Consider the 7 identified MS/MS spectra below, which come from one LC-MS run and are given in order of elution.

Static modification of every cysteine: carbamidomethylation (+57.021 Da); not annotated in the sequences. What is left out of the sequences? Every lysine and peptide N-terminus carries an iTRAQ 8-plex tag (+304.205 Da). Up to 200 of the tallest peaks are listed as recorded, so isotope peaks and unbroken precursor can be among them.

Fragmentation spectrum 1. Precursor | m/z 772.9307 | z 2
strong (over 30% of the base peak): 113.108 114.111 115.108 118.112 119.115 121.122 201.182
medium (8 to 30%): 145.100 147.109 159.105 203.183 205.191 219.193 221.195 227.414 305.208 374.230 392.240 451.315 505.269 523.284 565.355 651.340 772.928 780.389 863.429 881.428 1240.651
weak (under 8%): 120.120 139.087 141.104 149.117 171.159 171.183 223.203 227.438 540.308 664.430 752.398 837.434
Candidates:
* SMQETVNK	high, 99%
Formula: C51[13C]14H113N17[15N]2O21S
Calculated mass: 1543.8490 Da
Explained peaks: 119.115 = reporter | 114.111 = reporter | 118.112 = reporter | 113.108 = reporter | 115.108 = reporter | 121.122 = reporter | 392.240 = b1 | 651.340 = b3 | 772.928 = precursor++ | 780.389 = b4 | 451.315 = y1 | 523.284 = b2 | 565.355 = y2 | 881.428 = b5 | 374.230 = y4-H2O++ | 863.429 = b5-H2O | 505.269 = b2-H2O | 664.430 = y3 | 120.120 = reporter

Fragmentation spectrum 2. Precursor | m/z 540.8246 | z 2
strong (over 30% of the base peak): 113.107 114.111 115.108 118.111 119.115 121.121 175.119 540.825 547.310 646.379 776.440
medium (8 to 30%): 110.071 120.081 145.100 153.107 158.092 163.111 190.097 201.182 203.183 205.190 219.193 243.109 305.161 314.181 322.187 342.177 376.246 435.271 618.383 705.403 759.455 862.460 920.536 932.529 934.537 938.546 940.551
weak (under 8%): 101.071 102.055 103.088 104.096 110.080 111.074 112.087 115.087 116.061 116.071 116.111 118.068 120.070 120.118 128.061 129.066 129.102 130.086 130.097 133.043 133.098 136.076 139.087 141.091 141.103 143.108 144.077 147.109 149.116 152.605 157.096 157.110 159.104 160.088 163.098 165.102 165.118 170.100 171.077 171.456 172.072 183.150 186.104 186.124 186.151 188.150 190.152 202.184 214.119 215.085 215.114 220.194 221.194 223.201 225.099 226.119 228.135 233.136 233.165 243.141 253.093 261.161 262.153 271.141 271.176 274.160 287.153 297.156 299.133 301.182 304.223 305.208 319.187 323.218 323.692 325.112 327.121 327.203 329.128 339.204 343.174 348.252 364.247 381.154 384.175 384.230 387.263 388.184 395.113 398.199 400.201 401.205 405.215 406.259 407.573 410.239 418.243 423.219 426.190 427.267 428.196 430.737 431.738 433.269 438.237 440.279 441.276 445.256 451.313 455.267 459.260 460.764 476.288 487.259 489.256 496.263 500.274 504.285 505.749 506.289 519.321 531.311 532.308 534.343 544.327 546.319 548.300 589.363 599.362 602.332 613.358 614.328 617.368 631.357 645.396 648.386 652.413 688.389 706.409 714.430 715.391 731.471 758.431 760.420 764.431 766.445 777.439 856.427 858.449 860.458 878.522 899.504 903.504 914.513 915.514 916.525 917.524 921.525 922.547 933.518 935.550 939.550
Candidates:
* AGNVIFR	high, 99%
Formula: C42[13C]7H81N14[15N]O12
Calculated mass: 1079.6394 Da
Explained peaks: 113.107 = reporter | 114.111 = reporter | 118.111 = reporter | 115.108 = reporter | 121.121 = reporter | 119.115 = reporter | 547.310 = b3 | 175.119 = y1 | 540.825 = precursor++ | 646.379 = b4 | 705.403 = y6 | 305.161 = y2-NH3 | 376.246 = b1 | 618.383 = a4 | 322.187 = y2 | 158.092 = y1-NH3 | 759.455 = b5 | 435.271 = y3 | 271.141 = int. GNV | 112.087 = imm(R-NH3) | 433.269 = b2 | 534.343 = y4 | 631.357 = y5-NH3 | 418.243 = y3-NH3 | 648.386 = y5 | 519.321 = a3 | 348.252 = a1 | 120.118 = reporter | 116.111 = reporter | 731.471 = a5 | 327.203 = int. NVI | 706.409 = y6 13C | 532.308 = precursor-NH3++ | 688.389 = y6-NH3

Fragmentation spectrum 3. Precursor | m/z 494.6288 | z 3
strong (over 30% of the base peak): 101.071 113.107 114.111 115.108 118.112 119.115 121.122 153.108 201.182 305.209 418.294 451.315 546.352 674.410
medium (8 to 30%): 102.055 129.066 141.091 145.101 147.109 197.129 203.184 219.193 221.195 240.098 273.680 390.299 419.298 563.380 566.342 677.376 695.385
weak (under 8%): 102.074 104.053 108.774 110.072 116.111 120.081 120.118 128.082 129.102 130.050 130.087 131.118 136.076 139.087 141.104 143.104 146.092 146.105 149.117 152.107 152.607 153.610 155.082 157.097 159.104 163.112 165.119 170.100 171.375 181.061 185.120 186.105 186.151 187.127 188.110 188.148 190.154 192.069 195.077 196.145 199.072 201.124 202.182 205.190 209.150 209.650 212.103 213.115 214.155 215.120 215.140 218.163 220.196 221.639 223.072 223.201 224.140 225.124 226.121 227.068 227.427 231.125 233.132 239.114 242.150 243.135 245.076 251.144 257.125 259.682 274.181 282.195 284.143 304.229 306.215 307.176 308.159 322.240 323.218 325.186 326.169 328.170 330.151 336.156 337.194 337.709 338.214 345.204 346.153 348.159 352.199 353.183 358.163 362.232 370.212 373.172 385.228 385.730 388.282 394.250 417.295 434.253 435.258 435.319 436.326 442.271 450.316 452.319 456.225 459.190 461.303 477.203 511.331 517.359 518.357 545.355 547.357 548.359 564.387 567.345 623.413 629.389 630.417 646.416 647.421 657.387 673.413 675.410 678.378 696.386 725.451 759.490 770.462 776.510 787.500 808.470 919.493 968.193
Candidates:
* LQQLEDK	high, 99%
Formula: C51[13C]14H112N16[15N]2O20
Calculated mass: 1480.8711 Da
Explained peaks: 418.294 = b1 | 101.071 = imm(Q) | 113.107 = reporter | 115.108 = reporter | 546.352 = b2 | 114.111 = reporter | 118.112 = reporter | 121.122 = reporter | 119.115 = reporter | 451.315 = y1 | 305.209 = intact tag | 674.410 = b3 | 566.342 = y2 | 695.385 = y3 | 102.055 = imm(E) | 390.299 = a1 | 419.298 = b1 13C | 677.376 = y3-H2O | 518.357 = a2 | 646.416 = a3 | 547.357 = b2 13C | 808.470 = y4 | 675.410 = b3 13C | 452.319 = y1 13C | 657.387 = b3-NH3 | 567.345 = y2 13C | 696.386 = y3 13C | 548.359 = b2 13C2 | 102.074 = imm(Q) 13C | 787.500 = b4 | 678.378 = y3-H2O 13C | 306.215 = intact tag 13C | 120.118 = reporter | 770.462 = b4-NH3 | 116.111 = reporter | 647.421 = a3 13C | 919.493 = y5-NH3

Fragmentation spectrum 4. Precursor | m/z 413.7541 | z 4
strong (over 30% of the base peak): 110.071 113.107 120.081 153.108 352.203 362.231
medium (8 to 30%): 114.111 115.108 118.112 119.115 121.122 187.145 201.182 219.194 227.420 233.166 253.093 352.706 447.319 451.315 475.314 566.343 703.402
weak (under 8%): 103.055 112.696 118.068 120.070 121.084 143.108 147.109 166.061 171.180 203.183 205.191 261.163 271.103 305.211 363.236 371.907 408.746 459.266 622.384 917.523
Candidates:
* GLFITIHDK	high, 99%
Formula: C63[13C]14H126N18[15N]2O19
Calculated mass: 1650.9919 Da
Explained peaks: 362.231 = b1 | 110.071 = imm(H) | 352.203 = y3++ | 113.107 = reporter | 114.111 = reporter | 566.343 = y2 | 118.112 = reporter | 121.122 = reporter | 475.314 = b2 | 119.115 = reporter | 447.319 = a2 | 115.108 = reporter | 451.315 = y1 | 703.402 = y3 | 253.093 = int. HD | 352.706 = y3++ 13C | 459.266 = y5++ | 622.384 = b3 | 363.236 = b1 13C | 408.746 = y4++ | 917.523 = y5 | 305.211 = intact tag

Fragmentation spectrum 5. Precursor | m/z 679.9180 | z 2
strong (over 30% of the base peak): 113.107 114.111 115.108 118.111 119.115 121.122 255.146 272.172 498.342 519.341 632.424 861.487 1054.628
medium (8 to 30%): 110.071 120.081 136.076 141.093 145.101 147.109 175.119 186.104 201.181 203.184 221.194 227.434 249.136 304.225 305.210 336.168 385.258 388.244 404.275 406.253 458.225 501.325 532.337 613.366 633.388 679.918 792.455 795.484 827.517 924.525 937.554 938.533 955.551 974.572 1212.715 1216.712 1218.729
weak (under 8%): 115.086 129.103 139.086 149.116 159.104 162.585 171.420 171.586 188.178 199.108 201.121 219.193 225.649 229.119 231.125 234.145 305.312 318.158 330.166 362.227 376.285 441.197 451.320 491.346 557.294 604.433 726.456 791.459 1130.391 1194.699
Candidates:
* VQTLDIIPR	high, 99%
Formula: C54[13C]7H107N16[15N]O17
Calculated mass: 1357.8236 Da
Explained peaks: 119.115 = reporter | 118.111 = reporter | 113.107 = reporter | 114.111 = reporter | 121.122 = reporter | 498.342 = y4 | 115.108 = reporter | 272.172 = y2 | 255.146 = y2-NH3 | 861.487 = b5 | 404.275 = b1 | 175.119 = y1 | 955.551 = y8 | 305.210 = intact tag | 613.366 = y5 | 938.533 = y8-NH3 | 974.572 = b6 | 937.554 = y8-H2O | 385.258 = y3 | 532.337 = b2 | 458.225 = int. QTLD | 679.918 = precursor++ | 633.388 = b3 | 726.456 = y6 | 376.285 = a1 | 330.166 = int. TLD

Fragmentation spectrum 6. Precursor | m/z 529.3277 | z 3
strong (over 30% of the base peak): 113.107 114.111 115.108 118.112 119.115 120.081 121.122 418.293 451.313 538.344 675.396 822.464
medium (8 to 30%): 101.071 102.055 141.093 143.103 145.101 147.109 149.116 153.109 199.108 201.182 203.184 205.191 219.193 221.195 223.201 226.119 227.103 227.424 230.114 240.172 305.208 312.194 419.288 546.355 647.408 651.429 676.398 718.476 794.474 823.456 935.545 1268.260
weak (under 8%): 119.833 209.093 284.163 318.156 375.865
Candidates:
* LQEFLLSK	high, 99%
Formula: C60[13C]14H124N16[15N]2O19
Calculated mass: 1584.9701 Da
Explained peaks: 675.396 = b3 | 418.293 = b1 | 119.115 = reporter | 451.313 = y1 | 121.122 = reporter | 118.112 = reporter | 115.108 = reporter | 114.111 = reporter | 113.107 = reporter | 822.464 = b4 | 538.344 = y2 | 546.355 = b2 | 305.208 = intact tag | 651.429 = y3 | 676.398 = b3 13C | 647.408 = a3 | 102.055 = imm(E) | 935.545 = b5 | 101.071 = imm(Q)

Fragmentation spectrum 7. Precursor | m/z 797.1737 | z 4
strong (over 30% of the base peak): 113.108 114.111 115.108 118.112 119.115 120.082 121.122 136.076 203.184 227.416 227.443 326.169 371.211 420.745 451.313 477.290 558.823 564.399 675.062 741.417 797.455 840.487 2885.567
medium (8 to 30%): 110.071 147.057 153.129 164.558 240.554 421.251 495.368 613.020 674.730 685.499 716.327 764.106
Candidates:
* HGLEVIYMIEPIDEYCVQQLK	fairly high, 90%
Formula: C130[13C]14H229N33[15N]2O41S2
Calculated mass: 3184.6762 Da
Explained peaks: 113.108 = reporter | 121.122 = reporter | 115.108 = reporter | 420.745 = b5++ | 119.115 = reporter | 451.313 = y1 | 477.290 = b6++ | 114.111 = reporter | 136.076 = imm(Y) | 118.112 = reporter | 371.211 = b4++ | 558.823 = b7++ | 840.487 = b5 | 326.169 = int. PID | 564.399 = y2 | 741.417 = b4 | 110.071 = imm(H) | 421.251 = b5++ 13C

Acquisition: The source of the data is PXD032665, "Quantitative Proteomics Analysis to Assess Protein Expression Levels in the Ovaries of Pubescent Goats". Sample from Capra hircus. The sample: strain: Anhui white goat; material: ovary; itraq mix: prepubertal and pubertal ovaries. Digestion enzyme: trypsin. Data acquired on Q Exactive HF.